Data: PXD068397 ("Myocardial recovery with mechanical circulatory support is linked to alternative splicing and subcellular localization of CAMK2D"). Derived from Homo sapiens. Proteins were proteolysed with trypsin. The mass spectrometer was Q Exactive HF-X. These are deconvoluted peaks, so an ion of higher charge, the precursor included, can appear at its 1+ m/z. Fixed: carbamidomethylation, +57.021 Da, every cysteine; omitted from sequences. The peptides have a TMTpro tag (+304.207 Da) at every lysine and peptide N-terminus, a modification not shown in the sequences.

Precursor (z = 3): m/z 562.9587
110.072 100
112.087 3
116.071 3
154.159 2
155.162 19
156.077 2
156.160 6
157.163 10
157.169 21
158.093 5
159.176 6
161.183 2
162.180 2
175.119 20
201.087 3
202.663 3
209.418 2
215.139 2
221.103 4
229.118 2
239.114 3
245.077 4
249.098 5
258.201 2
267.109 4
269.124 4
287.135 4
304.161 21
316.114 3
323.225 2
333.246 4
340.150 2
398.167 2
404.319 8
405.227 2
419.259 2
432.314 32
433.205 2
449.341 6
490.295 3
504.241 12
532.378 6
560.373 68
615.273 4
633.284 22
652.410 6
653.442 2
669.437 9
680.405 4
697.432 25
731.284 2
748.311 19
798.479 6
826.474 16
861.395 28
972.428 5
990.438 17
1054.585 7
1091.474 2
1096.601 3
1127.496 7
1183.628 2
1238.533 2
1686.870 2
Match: LQHELEEAEER (confidence 50%); else IQHELEEAEER (confidence 50%)
Leucine and isoleucine cannot be told apart here.
Observed mass: 1685.854 Da
Explained peaks (top candidate):
110.072 immonium H
633.284 y5
304.161 y2
175.119 y1
504.241 y4
1054.585 b6
158.093 y1-NH3
615.273 y5-H2O
287.135 y2-NH3
112.087 immonium R-NH3
1183.628 b7
433.205 y3
1686.870 prec